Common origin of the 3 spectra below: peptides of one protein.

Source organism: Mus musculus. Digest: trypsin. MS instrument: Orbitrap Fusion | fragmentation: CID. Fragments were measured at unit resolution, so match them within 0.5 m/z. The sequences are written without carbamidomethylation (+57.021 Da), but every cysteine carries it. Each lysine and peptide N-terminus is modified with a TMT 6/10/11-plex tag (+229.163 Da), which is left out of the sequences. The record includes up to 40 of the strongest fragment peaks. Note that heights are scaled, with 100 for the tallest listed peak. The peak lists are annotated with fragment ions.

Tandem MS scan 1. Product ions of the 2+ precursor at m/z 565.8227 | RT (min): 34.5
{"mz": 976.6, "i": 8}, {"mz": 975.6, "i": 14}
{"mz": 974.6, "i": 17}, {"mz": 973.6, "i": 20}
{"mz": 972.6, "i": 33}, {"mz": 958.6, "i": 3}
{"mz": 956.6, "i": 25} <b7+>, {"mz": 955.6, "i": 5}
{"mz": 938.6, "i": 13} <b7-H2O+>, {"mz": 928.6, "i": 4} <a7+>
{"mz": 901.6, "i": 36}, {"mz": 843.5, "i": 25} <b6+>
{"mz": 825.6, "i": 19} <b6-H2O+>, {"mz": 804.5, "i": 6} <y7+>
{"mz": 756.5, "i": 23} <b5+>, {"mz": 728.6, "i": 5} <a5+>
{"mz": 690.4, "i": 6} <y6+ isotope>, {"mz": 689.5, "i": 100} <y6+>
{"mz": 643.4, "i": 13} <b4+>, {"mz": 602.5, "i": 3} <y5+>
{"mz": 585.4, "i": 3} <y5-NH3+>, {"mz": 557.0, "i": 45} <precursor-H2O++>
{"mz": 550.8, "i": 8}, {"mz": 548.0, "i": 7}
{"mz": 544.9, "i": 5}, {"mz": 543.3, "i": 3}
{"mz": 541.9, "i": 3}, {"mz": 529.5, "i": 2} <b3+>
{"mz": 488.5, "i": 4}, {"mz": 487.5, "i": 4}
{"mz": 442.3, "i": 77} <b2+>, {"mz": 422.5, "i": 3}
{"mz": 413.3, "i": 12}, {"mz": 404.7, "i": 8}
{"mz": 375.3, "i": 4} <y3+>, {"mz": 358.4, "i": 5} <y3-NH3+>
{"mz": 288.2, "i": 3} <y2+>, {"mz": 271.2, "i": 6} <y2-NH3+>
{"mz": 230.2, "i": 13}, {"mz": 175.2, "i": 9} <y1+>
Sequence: PDSNLSIR
Probability: 99%

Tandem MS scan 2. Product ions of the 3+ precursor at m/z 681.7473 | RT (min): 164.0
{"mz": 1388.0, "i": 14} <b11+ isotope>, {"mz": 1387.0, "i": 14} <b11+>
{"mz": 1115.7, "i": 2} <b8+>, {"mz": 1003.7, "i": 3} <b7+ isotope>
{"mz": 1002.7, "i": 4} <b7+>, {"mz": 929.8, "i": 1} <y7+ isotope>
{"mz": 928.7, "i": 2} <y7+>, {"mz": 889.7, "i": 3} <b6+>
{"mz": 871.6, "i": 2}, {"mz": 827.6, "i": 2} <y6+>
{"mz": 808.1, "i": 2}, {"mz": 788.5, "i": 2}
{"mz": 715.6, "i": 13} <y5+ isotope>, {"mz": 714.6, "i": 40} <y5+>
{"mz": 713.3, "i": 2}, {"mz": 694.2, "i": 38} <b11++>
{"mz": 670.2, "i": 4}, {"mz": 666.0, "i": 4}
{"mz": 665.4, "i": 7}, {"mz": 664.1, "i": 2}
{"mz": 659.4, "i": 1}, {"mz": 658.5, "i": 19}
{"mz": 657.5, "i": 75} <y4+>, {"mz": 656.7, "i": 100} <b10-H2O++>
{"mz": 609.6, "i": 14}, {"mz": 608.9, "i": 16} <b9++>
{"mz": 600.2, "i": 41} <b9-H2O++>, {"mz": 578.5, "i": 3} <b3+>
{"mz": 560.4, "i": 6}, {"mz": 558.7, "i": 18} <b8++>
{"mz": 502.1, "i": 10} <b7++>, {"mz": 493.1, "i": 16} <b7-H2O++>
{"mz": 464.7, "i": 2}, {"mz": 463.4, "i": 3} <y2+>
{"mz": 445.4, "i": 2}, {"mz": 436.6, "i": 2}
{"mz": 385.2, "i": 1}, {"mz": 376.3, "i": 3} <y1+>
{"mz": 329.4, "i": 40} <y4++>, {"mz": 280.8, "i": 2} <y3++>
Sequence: NSFPITIITLGPPSK
Probability: 99%

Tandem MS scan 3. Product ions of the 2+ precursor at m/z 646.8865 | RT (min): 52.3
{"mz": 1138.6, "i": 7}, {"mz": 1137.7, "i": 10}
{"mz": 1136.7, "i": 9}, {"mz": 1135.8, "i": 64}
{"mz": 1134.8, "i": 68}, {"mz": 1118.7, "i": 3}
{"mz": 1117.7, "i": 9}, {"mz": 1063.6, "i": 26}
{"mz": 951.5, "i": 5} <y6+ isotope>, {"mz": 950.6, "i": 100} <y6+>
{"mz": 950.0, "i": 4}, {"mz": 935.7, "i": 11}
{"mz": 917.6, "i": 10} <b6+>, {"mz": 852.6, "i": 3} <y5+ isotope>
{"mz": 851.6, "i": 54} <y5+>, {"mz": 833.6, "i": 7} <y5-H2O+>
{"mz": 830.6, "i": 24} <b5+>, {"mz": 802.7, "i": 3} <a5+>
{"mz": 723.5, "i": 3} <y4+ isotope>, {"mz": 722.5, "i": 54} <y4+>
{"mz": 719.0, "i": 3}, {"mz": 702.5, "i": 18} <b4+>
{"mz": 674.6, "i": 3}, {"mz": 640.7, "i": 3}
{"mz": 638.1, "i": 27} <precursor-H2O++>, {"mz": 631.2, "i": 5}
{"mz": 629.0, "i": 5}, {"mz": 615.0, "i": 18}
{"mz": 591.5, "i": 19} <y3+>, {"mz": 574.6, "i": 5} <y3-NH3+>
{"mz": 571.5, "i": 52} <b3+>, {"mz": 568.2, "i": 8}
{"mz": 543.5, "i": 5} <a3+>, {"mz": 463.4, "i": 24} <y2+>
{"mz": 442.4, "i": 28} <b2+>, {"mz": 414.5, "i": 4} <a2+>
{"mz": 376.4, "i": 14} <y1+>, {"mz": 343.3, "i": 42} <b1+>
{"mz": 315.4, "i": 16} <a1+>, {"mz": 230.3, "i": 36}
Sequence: IVEMQSK
Probability: 99%

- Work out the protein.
  Titin (Ttn, A2ASS6).